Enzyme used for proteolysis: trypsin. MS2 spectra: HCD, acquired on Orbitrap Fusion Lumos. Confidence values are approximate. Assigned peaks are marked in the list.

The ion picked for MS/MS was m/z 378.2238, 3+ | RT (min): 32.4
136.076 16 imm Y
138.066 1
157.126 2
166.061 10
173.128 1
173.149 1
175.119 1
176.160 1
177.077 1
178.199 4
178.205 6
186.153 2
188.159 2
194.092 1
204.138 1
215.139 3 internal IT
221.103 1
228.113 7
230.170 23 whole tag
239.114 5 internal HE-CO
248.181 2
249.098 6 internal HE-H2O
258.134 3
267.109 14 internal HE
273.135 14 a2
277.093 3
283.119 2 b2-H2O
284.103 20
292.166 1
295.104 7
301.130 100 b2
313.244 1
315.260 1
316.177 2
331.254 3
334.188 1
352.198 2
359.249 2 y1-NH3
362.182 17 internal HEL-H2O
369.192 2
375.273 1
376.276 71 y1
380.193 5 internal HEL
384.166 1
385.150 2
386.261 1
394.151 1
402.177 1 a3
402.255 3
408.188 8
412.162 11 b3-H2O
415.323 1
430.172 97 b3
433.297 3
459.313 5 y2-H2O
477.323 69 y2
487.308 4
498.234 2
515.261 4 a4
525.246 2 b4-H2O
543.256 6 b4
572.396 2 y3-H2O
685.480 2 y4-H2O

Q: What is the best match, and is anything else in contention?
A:
  YHELITK(tmt) | 98%

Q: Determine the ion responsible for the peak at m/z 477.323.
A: At m/z 477.323 the ion is y2, which denotes the last 2 residues (TK), charge 1+.